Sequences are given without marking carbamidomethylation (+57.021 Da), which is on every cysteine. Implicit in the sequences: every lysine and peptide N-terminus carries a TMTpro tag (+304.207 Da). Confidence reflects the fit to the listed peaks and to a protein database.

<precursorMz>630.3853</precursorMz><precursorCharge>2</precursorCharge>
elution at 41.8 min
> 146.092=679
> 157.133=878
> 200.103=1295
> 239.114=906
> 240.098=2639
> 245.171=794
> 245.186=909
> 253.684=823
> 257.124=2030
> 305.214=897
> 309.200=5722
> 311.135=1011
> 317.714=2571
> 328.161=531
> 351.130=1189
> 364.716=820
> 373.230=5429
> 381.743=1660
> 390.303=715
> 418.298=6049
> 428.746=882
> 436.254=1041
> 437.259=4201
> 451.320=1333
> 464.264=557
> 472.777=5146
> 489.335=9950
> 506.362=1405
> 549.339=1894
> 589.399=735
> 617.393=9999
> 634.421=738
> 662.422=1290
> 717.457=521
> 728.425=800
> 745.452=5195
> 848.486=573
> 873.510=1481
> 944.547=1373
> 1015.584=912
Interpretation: LAQQQAALL
ID confidence: almost certain, 99%
PTMs: only the fixed ones | Chemical formula: C50[13C]7H99N13[15N]2O16 | Mass error: -0.7 ppm | Explained intensity: 50% | Bond coverage: 7 of 8 | Protein: Splicing factor 3B subunit 2 (SF3B2, Q13435) | Location: 149-157 | Observed mass: 1258.756 Da | Peptide ends: one end was not made by the enzyme
Peak identities: 200.103 [internal AQ] | 245.186 [y2] | 257.124 [internal QQ] | 305.214 [intact tag] | 328.161 [internal AQQ] | 390.303 [a1] | 418.298 [b1] | 489.335 [b2] | 589.399 [a3] | 617.393 [b3] | 717.457 [a4] | 728.425 [b4-NH3] | 745.452 [b4] | 873.510 [b5] | 944.547 [b6] | 1015.584 [b7]

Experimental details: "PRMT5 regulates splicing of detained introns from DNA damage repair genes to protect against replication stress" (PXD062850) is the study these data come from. Source organism: Homo sapiens. Digestion: trypsin. The measurements used Orbitrap Eclipse as the mass spectrometer and HCD for fragmentation.